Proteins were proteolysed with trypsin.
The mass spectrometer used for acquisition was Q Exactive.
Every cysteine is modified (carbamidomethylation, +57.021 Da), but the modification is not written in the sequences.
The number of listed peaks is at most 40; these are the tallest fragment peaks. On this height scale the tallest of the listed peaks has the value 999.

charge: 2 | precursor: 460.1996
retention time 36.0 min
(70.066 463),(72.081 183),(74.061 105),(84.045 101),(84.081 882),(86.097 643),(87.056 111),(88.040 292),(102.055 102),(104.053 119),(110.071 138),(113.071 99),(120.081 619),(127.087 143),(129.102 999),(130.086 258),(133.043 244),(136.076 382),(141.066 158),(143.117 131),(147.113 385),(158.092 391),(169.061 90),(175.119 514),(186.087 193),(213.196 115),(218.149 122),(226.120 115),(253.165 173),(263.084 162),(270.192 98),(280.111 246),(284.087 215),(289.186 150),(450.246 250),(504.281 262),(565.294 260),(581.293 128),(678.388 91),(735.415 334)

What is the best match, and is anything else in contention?
[Gln->pyro-Glu]-QGDADFQR 95%

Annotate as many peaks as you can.
175.12: y1+; 450.25: y3+; 169.06: b2+; 284.09: b3+; 158.09: y1-NH3+; 84.05: a1+; 141.07: a2+; 88.04: immonium D; 120.08: immonium F

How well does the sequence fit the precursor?
The m/z should be 460.1989 in theory, so the error is +1.6 ppm.

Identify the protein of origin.
F-actin cross-linking protein (DPMN_090261, A0A9D4KXE1), residues 785 to 792.

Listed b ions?
b2 and b3.